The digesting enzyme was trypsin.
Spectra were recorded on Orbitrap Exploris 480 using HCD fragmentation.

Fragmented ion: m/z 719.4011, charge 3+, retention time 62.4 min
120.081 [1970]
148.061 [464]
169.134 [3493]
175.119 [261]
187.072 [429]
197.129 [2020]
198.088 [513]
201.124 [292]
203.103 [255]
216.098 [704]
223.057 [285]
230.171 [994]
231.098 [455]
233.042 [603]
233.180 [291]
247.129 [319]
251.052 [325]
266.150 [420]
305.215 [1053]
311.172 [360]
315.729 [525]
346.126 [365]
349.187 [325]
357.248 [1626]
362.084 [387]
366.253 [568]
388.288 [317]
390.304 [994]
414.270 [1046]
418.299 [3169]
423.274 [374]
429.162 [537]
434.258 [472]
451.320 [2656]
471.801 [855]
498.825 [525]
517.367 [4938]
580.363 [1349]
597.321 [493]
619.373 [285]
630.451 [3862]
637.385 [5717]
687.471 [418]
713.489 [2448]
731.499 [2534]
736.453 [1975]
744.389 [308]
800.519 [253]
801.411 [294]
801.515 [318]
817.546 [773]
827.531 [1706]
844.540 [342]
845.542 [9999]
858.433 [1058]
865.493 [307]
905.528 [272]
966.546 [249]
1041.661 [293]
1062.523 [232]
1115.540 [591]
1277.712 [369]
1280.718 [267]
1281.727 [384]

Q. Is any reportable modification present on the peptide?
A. Yes. Reportable: a TMTpro tag on the N-terminus, methylthio (MMTS) blocking on C8 and a TMTpro tag on K14.

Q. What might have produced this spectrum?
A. (tmtpro)-IVLTNPVC(mmts)TEVGEK(tmtpro)
Confidence in the match: high

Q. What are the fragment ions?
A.
| m/z | ion |
|---|---|
| 169.134 | int. PV-CO |
| 187.072 | int. GE |
| 197.129 | int. PV |
| 198.088 | int. TN-H2O |
| 203.103 | int. TE-CO |
| 216.098 | int. TN |
| 223.057 | int. C(mmts)T-CO |
| 231.098 | int. TE |
| 233.042 | int. C(mmts)T-H2O |
| 251.052 | int. C(mmts)T |
| 305.215 | tag ion |
| 311.172 | int. NPV |
| 346.126 | int. PVC(mmts) |
| 390.304 | a1 |
| 418.299 | b1 |
| 451.320 | y1 |
| 517.367 | b2 |
| 580.363 | y2 |
| 619.373 | y3-H2O |
| 630.451 | b3 |
| 637.385 | y3 |
| 713.489 | b4-H2O |
| 731.499 | b4 |
| 736.453 | y4 |
| 817.546 | a5 |
| 827.531 | b5-H2O |
| 845.542 | b5 |
| 865.493 | y5 |
| 966.546 | y6 |
| 1041.661 | b7 |
| 1115.540 | y7 |

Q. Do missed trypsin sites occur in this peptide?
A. None.

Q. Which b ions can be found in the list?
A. b1, b2, b3, b4, b5 and b7.

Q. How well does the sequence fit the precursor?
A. -2.9 ppm, based on a calculated m/z of 719.4032.